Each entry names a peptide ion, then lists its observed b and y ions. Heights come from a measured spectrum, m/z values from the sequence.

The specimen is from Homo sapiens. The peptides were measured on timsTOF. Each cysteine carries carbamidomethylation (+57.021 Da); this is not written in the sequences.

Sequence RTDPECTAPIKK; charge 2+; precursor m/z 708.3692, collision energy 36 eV
275.208 36 y2
373.183 79 b3
485.345 43 y4
860.357 100 b7
931.394 21 b8
1028.447 45 b9
1043.555 32 y9
1141.531 34 b10
1269.626 46 b11

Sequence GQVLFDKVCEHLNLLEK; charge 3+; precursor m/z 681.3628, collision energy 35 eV
276.155 35 y2
285.156 34 b3
389.239 49 y3
398.240 38 b4
502.324 45 y4
578.295 80 y9^2+
588.790 42 b10^2+
616.366 39 y5
627.829 47 y10^2+
657.319 40 b11^2+
660.335 49 b6
691.877 60 y11^2+
713.861 30 b12^2+
729.451 52 y6
749.390 82 y12^2+
770.882 29 b13^2+
788.430 13 b7
822.924 100 y13^2+
827.424 46 b14^2+
866.509 13 y7
879.466 84 y14^2+
883.967 28 b15^2+
929.001 54 y15^2+
948.488 49 b16^2+
1155.583 35 y9
1176.572 33 b10
1254.651 22 y10

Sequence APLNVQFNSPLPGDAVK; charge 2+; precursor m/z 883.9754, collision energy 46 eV
246.181 12 y2
282.181 28 b3
317.218 20 y3
396.224 27 b4
432.245 7 y4
489.267 18 y5
495.293 27 b5
586.320 100 y6
623.351 20 b6
699.404 9 y7
770.420 20 b7
796.456 22 y8
883.488 25 y9
884.462 10 b8
971.495 9 b9
997.531 9 y10
1144.600 11 y11
1181.631 14 b11
1272.658 8 y12
1371.727 9 y13